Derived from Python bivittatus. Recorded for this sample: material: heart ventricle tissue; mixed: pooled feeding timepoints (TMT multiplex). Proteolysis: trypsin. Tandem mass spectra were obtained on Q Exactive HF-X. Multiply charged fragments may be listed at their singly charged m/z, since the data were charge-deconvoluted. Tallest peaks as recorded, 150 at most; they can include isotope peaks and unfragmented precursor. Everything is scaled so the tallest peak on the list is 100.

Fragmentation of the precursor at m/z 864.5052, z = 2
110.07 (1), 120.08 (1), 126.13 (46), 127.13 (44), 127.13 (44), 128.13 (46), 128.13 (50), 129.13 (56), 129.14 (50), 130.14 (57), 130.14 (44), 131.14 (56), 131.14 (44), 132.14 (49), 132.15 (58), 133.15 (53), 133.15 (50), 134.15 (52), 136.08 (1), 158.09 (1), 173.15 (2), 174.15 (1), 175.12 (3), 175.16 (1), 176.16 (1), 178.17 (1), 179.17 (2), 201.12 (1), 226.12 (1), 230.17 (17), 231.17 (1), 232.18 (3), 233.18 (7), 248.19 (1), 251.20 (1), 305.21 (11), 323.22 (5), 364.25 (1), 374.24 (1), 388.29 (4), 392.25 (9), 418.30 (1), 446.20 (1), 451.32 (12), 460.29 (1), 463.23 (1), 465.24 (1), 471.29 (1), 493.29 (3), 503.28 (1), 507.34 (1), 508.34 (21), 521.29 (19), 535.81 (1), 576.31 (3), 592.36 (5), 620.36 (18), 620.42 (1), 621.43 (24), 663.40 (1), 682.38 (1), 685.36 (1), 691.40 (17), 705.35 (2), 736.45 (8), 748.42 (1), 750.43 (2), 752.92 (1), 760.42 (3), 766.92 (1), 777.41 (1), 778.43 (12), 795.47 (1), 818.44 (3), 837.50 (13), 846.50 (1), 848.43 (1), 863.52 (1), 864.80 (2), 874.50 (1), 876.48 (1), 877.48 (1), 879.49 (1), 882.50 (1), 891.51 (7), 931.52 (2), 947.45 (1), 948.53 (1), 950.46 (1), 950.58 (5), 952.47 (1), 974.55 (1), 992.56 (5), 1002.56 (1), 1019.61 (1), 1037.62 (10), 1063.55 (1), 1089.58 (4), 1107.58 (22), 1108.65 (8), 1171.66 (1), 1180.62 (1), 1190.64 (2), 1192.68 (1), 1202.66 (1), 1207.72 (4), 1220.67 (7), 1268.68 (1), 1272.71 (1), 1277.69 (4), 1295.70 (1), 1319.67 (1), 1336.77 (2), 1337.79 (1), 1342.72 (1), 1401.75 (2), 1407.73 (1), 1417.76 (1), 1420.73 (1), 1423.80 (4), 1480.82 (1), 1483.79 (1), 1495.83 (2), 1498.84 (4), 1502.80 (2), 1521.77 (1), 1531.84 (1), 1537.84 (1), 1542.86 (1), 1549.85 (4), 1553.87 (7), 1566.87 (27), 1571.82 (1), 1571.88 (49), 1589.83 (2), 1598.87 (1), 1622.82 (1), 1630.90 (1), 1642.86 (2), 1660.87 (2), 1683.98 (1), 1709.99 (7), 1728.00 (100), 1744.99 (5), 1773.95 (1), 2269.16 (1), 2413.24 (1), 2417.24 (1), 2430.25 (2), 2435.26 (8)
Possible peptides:
  (+304.21)-SQ(+0.98)VASLTDLGK(+304.21)	almost certain
Mods: a TMTpro tag on the N-terminus, deamidation on Q2 and a TMTpro tag on K11
Chemical formula: C63[13C]14H132N14[15N]4O25
Calculated mass: 1726.9962 Da
Error: -0.2 ppm
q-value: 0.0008
Source protein: ATP synthase subunit gamma (ATP5F1C, A0A9F2R707)
Observed mass: 1726.996 Da
Marked peaks: 451.32 y1+, 508.34 y2+, 621.43 y3+, 736.45 y4+, 837.50 y5+, 950.58 y6+, 1037.62 y7+, 1108.65 y8+, 1207.72 y9+, 1336.77 y10+, 392.25 b1+, 521.29 b2+, 620.36 b3+, 691.40 b4+, 778.43 b5+, 891.51 b6+, 992.56 b7+, 1107.58 b8+, 1220.67 b9+, 1277.69 b10+, 1019.61 y7-H2O+, 503.28 b2-H2O+, 760.42 b5-H2O+, 974.55 b7-H2O+, 1089.58 b8-H2O+, 1202.66 b9-H2O+, 364.25 a1+, 493.29 a2+, 592.36 a3+, 663.40 a4+, 750.43 a5+, 863.52 a6+, 1192.68 a9+, 1728.00 precursor+, 201.12 SL internal, 305.21 cleaved tag, 126.13 reporter ion, 127.13 reporter ion, 127.13 reporter ion, 128.13 reporter ion, 128.13 reporter ion, 129.13 reporter ion, 129.14 reporter ion, 130.14 reporter ion, 130.14 reporter ion, 131.14 reporter ion, 131.14 reporter ion, 132.14 reporter ion, 132.15 reporter ion, 133.15 reporter ion, 133.15 reporter ion, 134.15 reporter ion